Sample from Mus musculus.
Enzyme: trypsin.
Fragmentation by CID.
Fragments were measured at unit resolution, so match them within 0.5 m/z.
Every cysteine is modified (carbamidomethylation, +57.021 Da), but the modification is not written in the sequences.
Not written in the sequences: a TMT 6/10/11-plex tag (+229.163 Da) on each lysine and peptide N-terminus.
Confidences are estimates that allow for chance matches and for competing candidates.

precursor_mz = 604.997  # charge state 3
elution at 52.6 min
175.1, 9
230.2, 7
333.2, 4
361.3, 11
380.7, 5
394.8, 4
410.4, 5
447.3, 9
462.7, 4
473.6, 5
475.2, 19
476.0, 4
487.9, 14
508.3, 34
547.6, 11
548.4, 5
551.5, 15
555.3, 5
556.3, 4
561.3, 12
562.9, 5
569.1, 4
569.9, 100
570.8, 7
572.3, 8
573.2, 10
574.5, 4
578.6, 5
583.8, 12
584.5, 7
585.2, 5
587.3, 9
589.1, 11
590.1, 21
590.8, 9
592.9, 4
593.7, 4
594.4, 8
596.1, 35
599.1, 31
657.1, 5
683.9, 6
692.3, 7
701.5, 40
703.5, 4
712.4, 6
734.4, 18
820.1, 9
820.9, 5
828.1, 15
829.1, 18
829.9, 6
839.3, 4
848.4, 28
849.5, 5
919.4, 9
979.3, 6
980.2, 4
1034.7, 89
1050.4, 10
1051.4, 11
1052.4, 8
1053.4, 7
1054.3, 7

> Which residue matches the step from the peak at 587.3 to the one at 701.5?
Measured gap 114.2 versus residue mass 114.0: a match to asparagine (N).

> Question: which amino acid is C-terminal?
R, arginine.

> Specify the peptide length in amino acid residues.
Residue count: 12.

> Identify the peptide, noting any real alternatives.
1) KNSWFGTSGSQR (99%)

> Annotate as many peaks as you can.
* 701.5 = b2
* 599.1 = prec-H2O+++
* 590.1 = b6++
* 487.9 = b4++
* 561.3 = b5++
* 587.3 = b1
* 175.1 = y1
* 447.3 = y4
* 820.1 = b11++
* 692.3 = y7
* 683.9 = b8++
* 712.4 = b9++
* 839.3 = y8
* 394.8 = b3++

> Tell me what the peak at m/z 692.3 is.
The ion y7 accounts for m/z 692.3: the last 7 residues (GTSGSQR), charge 1+.